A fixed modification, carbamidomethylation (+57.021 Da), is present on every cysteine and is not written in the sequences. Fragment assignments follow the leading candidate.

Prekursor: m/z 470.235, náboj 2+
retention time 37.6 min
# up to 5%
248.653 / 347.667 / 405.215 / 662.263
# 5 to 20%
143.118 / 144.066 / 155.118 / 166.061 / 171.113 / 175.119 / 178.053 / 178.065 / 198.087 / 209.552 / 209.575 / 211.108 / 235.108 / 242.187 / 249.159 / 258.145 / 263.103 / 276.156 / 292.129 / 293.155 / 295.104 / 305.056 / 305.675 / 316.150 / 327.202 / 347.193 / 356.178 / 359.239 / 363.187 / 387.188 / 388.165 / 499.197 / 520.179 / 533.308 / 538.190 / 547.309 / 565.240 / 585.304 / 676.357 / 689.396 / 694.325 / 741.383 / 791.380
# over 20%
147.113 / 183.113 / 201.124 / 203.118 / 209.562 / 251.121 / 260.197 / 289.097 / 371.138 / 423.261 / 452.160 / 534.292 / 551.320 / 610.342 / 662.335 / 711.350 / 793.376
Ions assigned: 147.113 -> y1, 201.124 -> a2, 211.108 -> b2-H2O, 242.187 -> y2-H2O, 260.197 -> y2, 347.667 -> y5-NH3²⁺, 356.178 -> y5²⁺, 371.138 -> b3-H2O, 388.165 -> internal-VCQ, 405.215 -> internal-QYL, 423.261 -> y3, 452.160 -> internal-CQY, 499.197 -> b4-H2O, 533.308 -> y4-H2O, 534.292 -> y4-NH3, 551.320 -> y4, 662.263 -> b5-H2O, 694.325 -> y5-NH3, 711.350 -> y5
Suggested sequence: EVCQYLK
Confidence: 98%
Formula: C41H66N10O13S; Calculated monoisotopic mass: 938.4532 Da; Explained intensity: 41%; Bonds covered: 5 of 6; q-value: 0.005; Source protein: Lysosomal Pro-X carboxypeptidase (Prcp, Q7TMR0); Residues: 306-312; Measured neutral mass: 938.455 Da; Order not fixed by the main ion series: E1-V2
Another precursor seems to contribute: FMDTVAEK, 2+, precursor 470.73. Ions: 276.156 -> y2, 347.193 -> y3, 547.309 -> y5, 662.335 -> y6, 793.376 -> y7

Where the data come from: Sample: Mus musculus. The study tests how amyloid pathology in the 5xFAD Alzheimer's disease mouse model changes the cerebrospinal fluid proteome, using an improved CSF collection method. CSF from 7-month-old 5xFAD mice and wild-type littermates (n = 5 each) was analysed by label-free LC-MS/MS with both data-dependent and data-independent acquisition. Conditions of this sample: material: cerebrospinal fluid. Enzymatic digestion was performed using trypsin. The fragmentation method was HCD, and the measurements were made on Q Exactive HF.